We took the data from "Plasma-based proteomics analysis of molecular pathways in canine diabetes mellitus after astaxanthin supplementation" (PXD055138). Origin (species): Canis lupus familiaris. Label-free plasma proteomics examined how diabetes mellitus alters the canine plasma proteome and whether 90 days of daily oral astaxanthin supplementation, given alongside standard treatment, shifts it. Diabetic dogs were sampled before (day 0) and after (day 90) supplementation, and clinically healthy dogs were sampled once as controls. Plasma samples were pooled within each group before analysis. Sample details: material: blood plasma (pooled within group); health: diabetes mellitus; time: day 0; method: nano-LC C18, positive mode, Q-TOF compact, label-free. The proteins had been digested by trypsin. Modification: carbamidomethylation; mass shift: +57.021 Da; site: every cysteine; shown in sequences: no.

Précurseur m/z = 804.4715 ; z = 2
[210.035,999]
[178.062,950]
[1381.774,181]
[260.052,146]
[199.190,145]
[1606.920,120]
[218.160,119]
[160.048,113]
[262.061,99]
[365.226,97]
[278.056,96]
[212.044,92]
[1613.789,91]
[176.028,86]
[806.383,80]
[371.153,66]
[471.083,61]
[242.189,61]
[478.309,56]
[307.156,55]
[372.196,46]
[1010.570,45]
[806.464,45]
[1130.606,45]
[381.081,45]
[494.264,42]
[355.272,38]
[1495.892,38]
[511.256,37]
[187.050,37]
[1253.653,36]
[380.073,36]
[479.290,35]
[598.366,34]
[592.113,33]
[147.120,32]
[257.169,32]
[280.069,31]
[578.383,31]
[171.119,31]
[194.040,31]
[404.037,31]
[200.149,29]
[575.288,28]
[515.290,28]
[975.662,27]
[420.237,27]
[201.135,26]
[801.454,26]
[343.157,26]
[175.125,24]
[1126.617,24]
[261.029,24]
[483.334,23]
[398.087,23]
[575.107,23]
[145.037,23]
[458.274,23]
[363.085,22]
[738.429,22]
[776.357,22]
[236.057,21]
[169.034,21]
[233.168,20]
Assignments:
m/z 147.120: y1+
m/z 199.190: a2+
m/z 218.160: y2+
m/z 355.272: b3+
m/z 365.226: y3+
m/z 478.309: y4+
m/z 483.334: b4+
m/z 598.366: b5+
m/z 1010.570: y9+
m/z 1130.606: b10+
m/z 1253.653: y11+
m/z 1381.774: y12+
Best hit: LLKQDGQFTVLFAK
How sure: fairly confident
PTMs: none; Molecular formula: C76H122N18O20; Matched intensity: 17%; Bond coverage: 8 of 13; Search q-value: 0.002; Protein: Alpha-2-HS-glycoprotein (AHSG, A0A8C0P2U0); Protein positions: 118-131; Species: Canis lupus; Measured neutral mass: 1606.928 Da; Order taken from the database: G6-V10